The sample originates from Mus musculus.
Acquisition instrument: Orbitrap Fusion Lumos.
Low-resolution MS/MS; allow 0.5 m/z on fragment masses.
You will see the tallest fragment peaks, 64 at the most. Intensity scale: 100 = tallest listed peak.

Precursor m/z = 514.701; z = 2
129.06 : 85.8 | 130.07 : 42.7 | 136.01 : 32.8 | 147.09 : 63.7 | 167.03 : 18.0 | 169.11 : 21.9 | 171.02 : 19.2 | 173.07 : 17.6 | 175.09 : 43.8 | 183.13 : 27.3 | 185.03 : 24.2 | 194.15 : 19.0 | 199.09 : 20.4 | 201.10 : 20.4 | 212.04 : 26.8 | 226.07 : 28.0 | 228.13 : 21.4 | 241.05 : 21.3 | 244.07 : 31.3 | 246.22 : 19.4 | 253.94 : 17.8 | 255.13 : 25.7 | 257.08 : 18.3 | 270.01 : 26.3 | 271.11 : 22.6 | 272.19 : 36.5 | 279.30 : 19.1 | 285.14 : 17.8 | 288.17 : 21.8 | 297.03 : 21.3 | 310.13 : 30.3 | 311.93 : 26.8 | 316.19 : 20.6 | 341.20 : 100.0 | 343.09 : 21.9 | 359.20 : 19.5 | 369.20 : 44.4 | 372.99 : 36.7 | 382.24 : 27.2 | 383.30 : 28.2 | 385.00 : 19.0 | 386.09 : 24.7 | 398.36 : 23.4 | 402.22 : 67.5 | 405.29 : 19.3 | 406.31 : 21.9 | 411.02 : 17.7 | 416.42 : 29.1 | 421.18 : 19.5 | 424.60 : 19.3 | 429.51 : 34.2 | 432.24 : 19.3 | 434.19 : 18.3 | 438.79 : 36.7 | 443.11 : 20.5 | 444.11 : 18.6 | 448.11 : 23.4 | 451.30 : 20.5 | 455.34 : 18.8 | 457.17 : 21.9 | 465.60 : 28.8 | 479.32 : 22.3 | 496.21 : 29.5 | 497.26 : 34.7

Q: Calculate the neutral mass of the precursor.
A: The m/z less the proton mass (1.00728), all multiplied by 2, is 1027.387 Da.

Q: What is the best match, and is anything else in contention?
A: AEGEAAEGS(ph)K 99%

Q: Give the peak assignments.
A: 129.06 [y1-H2O]; 147.09 [y1]; 173.07 [a2]; 183.13 [b2-H2O]; 201.10 [b2]; 359.20 [a4]; 369.20 [b4-H2O]; 402.22 [y4-H3PO4]